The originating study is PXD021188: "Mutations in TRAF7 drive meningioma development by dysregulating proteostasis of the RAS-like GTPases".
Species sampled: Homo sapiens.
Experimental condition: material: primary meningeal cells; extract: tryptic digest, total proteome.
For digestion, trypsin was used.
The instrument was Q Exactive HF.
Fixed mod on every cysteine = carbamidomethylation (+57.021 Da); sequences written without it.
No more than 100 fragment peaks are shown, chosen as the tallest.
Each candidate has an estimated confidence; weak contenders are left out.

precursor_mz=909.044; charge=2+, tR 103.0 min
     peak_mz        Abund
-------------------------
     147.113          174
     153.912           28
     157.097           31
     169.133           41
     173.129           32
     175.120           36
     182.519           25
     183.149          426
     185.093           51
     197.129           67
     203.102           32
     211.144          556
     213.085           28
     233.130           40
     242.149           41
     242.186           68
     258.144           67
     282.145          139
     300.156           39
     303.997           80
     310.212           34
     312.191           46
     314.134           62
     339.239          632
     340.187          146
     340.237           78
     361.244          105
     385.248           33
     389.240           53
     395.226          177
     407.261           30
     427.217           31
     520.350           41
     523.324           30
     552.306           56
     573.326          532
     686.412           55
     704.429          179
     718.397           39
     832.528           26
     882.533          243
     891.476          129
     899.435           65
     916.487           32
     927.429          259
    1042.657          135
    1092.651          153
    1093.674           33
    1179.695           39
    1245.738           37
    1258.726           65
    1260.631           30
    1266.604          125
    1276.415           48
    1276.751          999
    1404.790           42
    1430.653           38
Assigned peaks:
y1: 147.113
y3: 361.244
y5: 573.326
y6: 686.412
y8: 882.533
y10: 1092.651
y11: 1179.695
y12: 1276.751
b2: 203.102
b3: 300.156
y2-H2O: 242.186
y12-H2O: 1258.726
b2-H2O: 185.093
b3-H2O: 282.145
b4-H2O: 395.226
b5-H2O: 523.324
int PV-CO: 169.133
int PL-CO: 183.149
int PV: 197.129
int PL: 211.144
int PD: 213.085
int LPV: 310.212
int TPL: 312.191
int PDT: 314.134
int PLK: 339.239
int IPDT: 427.217
int PLPVI: 520.350
Best match: TTPLKPSPLPVIPDTIK
Est. probability: 99%
Mods: none
Chemical formula: C85H145N19O24
Matched intensity: 71%
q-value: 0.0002
Protein match: E3 ubiquitin-protein ligase HUWE1 (HUWE1, Q7Z6Z7)
Taxon: Homo sapiens
Residues whose order the peaks leave open: L4-K5, P8-L9, P10-V11, P13-D14, T15-I16